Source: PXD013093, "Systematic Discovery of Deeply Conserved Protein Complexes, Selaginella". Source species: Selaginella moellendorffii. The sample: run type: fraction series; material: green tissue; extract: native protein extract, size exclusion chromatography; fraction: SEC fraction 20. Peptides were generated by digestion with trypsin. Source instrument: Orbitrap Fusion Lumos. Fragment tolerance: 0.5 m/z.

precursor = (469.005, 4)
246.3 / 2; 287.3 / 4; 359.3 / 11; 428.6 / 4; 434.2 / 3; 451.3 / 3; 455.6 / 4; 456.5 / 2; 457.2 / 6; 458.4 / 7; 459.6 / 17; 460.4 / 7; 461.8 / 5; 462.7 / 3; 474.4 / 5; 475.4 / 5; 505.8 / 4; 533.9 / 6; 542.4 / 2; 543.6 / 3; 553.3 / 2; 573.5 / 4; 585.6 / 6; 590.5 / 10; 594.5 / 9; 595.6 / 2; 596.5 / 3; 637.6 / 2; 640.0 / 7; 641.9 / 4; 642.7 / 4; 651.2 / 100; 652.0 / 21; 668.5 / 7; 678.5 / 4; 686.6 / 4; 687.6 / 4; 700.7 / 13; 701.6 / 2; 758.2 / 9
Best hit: KPGVPYAHYSSLVDLAR (highly likely)
PTMs: none; Formula: C86H133N23O24; Calculated monoisotopic mass: 1871.9894 Da; Matched intensity: 49%; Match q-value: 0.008; Residues the ladder does not order: K1-S11, A16-R17
Assigned peaks:
- y2, 246.3
- y3, 359.3
- y4, 474.4
- y5, 573.5
- b11^2, 594.5
- b12^2, 651.2
- y6, 686.6
- b13^2, 700.7
- b14^2, 758.2